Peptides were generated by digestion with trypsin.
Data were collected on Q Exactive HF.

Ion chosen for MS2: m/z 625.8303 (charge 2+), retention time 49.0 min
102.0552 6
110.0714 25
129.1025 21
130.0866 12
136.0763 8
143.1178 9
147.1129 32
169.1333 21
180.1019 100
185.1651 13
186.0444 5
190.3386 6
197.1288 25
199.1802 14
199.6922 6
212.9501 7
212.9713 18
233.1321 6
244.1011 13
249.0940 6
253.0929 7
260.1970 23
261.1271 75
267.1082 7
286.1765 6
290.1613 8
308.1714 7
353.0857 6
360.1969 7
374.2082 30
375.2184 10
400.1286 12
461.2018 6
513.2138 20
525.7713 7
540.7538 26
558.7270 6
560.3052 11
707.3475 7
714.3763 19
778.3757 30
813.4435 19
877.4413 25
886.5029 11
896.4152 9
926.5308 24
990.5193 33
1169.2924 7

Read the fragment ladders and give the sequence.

The precursor appears at m/z 625.8303 with charge 2+; its neutral mass is 1249.646 Da.

y ladder, read from the C-terminal end, beginning with water plus a proton (19.018):
y1 147.1129: +128.0951 = K
y2 260.1970: +113.0841 = L/I
y3 375.2184: +115.0214 = D
y5 560.3052: +185.0868 = a gap (could be A + N, or G + Q, in either order)
y6 707.3475: +147.0423 = M(+15.99)
y7 778.3757: +71.0282 = A
y8 877.4413: +99.0656 = V
y9 990.5193: +113.0780 = L/I
Intact peptide (MH+) less the final y ion: 260.13 = a gap (could be F + L/I, or L/I + M(+15.99), or P + Y, in either order)

From a start of one proton (1.007), the b ions read from the N-terminal end:
b2 261.1271: +260.1198 = a gap (could be L/I + M(+15.99), or P + Y, in either order)
b3 374.2082: +113.0811 = L/I

Combined: <260.1198>LVAM(ox)<185.0868>DLK. These steps give only the mass of each gap. L is written for L/I.

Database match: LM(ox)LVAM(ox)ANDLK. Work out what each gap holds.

- LM(ox): calculated 260.119, observed 260.1198
- AN: calculated 185.080, observed 185.0868
Its calculated mass is 1249.641 Da, and the precursor gives 1249.646.

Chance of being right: 99%
Fragment matches:
261.13: b2
990.52: y9
147.11: y1
778.38: y7
374.21: b3
877.44: y8
197.13: b2-64
926.53: y9-64
260.20: y2
129.10: y1-18
813.44: y8-64
714.38: y7-64
130.09: y1-17
560.31: y5
375.22: y3
360.20: internal M(ox)LV
707.35: y6
233.13: a2